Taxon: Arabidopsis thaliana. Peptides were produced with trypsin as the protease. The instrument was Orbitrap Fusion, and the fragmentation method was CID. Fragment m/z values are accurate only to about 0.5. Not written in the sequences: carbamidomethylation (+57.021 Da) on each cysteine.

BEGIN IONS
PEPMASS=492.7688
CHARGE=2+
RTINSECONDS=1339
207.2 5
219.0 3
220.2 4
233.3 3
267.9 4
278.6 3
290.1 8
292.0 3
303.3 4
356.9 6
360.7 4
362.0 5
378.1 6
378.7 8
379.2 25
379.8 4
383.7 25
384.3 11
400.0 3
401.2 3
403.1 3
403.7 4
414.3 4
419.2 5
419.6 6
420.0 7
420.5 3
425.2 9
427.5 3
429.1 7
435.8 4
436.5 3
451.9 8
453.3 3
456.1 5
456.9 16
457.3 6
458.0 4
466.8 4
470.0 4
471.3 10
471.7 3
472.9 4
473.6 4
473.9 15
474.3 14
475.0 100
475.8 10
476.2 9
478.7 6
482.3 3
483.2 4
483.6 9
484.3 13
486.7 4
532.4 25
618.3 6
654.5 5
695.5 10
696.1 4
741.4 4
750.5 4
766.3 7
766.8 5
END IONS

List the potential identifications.
FAAYGATKR
Confidence: 99%

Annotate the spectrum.
475.0 = y4, 383.7 = y7++, 532.4 = y5, 695.5 = y6, 483.6 = parent-H2O++, 425.2 = a4, 290.1 = b3, 303.3 = y2, 219.0 = b2, 453.3 = b4

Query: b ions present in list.
b2, b3 and b4.

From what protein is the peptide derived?
Chlorophyll(ide) b reductase NOL, chloroplastic (NOL, Q8LEU3), residues 230 to 238 (not unique: other genes encoding it, 2).

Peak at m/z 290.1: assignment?
It is b3 at m/z 290.1: the first 3 residues (FAA), charge 1+.

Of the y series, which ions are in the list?
y2, y4, y5, y6 and y7.